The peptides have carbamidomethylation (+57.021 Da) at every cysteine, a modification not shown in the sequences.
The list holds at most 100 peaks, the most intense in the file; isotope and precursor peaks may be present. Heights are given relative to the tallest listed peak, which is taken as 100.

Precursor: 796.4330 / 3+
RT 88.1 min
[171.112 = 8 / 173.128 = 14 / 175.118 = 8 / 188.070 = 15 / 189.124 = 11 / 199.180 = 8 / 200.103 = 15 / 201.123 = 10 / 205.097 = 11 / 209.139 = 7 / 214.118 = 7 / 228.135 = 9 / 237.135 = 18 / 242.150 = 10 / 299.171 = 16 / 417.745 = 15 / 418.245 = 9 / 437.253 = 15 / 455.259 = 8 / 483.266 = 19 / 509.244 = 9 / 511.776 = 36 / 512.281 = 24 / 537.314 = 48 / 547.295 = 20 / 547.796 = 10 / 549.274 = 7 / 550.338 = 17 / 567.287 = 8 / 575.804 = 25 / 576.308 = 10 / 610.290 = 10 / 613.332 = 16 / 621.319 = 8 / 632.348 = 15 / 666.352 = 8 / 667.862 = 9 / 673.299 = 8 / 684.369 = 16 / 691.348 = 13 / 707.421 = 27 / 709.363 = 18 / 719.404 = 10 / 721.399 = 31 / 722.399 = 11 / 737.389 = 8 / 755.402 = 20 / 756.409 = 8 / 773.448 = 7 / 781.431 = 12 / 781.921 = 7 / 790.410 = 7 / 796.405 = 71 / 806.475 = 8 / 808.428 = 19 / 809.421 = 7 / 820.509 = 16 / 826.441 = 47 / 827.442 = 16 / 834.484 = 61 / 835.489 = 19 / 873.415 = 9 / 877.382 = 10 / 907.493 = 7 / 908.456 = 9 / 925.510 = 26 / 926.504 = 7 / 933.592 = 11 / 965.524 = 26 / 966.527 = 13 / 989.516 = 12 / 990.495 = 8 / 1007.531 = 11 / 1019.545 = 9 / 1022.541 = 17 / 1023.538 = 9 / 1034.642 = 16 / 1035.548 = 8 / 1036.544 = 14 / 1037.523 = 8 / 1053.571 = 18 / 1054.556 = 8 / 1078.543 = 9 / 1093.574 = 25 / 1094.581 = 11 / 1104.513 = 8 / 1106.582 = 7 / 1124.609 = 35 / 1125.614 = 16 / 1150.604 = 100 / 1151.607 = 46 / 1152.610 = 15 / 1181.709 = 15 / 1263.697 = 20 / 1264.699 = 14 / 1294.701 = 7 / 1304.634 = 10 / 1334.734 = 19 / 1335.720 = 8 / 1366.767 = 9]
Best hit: HVTVIGGGLMGAGIAQVAAATGHTVV
How sure: 0.99
Modified residues: none
Molecular formula: C104H175N31O31S
Monoisotopic mass: 2386.2791 Da
Mass error: -0.8 ppm
Explained intensity: 67%
Bond coverage: 18 of 25
Observed mass: 2386.277 Da
Explained peaks: 455.259 (y4); 228.135 (y4²⁺); 613.332 (y6); 684.369 (y7); 755.402 (y8); 826.441 (y9); 925.510 (y10); 1053.571 (y11); 1124.609 (y12); 1294.701 (y14); 237.135 (b2); 437.253 (b4); 550.338 (b5); 721.399 (b8); 834.484 (b9); 417.745 (b9²⁺); 965.524 (b10); 483.266 (b10²⁺); 1022.541 (b11); 511.776 (b11²⁺); 1093.574 (b12); 547.295 (b12²⁺); 1150.604 (b13); 575.804 (b13²⁺); 1263.697 (b14); 632.348 (b14²⁺); 1334.734 (b15); 667.862 (b15²⁺); 781.431 (b17²⁺); 1035.548 (b23²⁺); 666.352 (y7-H2O); 737.389 (y8-H2O); 808.428 (y9-H2O); 907.493 (y10-H2O); 1036.544 (y11-NH3); 209.139 (a2); 171.112 (internal IG); 173.128 (internal VT-CO); 200.103 (internal AQ); 201.123 (internal VT); 214.118 (internal AAA); 242.150 (internal AGI); 299.171 (internal AQV); 418.245 (b9²⁺+i); 512.281 (b11²⁺+i); 547.796 (b12²⁺+i); 576.308 (b13²⁺+i); 722.399 (b8+i); 756.409 (y8+i); 827.442 (y9+i); 835.489 (b9+i); 966.527 (b10+i); 1023.538 (b11+i); 1094.581 (b12+i); 1125.614 (y12+i); 1151.607 (b13+i); 1152.610 (b13+2i); 1264.699 (b14+i)

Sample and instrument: Organism: Homo sapiens. Sample details: material: lung tissue; clinical group: lung adenocarcinoma tumor; method: nanoLC-MS/MS, Q Exactive Plus, data-dependent, label-free. Fragmentation used: HCD.